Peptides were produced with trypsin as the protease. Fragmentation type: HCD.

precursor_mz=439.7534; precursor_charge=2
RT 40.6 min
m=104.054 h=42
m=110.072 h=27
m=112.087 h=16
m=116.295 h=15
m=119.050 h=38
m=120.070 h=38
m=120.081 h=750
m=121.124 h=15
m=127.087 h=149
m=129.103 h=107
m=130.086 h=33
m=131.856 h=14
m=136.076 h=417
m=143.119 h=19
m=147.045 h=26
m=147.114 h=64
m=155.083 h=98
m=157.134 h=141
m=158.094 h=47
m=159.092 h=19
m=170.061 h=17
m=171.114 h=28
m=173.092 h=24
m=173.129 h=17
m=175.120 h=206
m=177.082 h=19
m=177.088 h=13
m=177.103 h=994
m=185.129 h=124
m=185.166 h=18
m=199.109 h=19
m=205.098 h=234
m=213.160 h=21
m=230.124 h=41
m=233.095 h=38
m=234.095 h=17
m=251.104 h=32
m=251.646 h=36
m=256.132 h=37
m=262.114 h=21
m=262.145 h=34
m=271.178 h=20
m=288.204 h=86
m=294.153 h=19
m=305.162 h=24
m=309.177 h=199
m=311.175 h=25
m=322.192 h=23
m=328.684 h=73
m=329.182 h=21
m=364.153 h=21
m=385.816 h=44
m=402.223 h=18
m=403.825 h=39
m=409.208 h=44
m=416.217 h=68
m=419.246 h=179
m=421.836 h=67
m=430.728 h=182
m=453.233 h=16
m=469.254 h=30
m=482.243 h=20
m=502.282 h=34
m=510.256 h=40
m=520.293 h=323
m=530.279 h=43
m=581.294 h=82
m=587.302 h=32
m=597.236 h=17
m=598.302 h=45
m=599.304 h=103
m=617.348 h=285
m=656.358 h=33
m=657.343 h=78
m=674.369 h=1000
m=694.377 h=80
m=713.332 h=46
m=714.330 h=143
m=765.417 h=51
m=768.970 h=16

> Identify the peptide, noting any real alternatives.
{"LALATFDK": "99%"}

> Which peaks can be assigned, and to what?
120.081 (immonium F), 129.103 (y1-H2O), 130.086 (y1-NH3), 147.114 (y1), 157.134 (a2), 185.129 (b2), 262.145 (y2), 409.208 (y3), 510.256 (y4), 581.294 (y5), 694.377 (y6), 765.417 (y7)
Probable co-eluting peptide: GFGPTMLR/2 at m/z 439.73, with 175.120 (y1), 205.098 (b2), 288.204 (y2), 419.246 (y3), 520.293 (y4), 617.348 (y5), 674.369 (y6)